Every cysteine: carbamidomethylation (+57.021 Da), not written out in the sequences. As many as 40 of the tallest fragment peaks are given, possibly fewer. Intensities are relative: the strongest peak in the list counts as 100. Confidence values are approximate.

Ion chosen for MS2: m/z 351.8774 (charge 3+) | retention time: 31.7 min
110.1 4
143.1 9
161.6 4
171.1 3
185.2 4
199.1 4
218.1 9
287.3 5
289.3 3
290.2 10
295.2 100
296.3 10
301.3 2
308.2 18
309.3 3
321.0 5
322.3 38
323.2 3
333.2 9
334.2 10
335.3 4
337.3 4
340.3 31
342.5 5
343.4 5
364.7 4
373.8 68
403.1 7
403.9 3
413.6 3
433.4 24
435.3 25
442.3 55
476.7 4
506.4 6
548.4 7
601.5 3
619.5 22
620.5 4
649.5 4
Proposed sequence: GLHPTLIHR(+10)
Confidence: confident, 99%
PTMs: a heavy SILAC label on R9 | Molecular formula: C41[13C]6H78N12[15N]4O11 | Calculated monoisotopic mass: 1052.6119 Da | Precursor error: -1.4 ppm | Cleavages seen: 8 of 8
Peaks accounted for:
* 110.1 = imm H
* 185.2 = y1
* 218.1 = y3++
* 290.2 = b3-H2O
* 295.2 = y7+++
* 308.2 = b3
* 322.3 = y2
* 333.2 = y8+++
* 373.8 = y6++
* 433.4 = y7-H2O++
* 435.3 = y3 or b8++
* 442.3 = y7++
* 506.4 = b5
* 548.4 = y4
* 601.5 = b6-H2O
* 619.5 = b6
* 620.5 = b6 13C
* 649.5 = y5

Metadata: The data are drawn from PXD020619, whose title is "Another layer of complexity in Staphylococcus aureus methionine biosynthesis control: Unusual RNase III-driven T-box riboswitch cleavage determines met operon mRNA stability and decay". The sample derives from Staphylococcus aureus subsp. aureus str. Newman. Peptides were generated by digestion with trypsin. Fragmentation was carried out by CID. Fragment masses are of low resolution, good to about 0.5 m/z.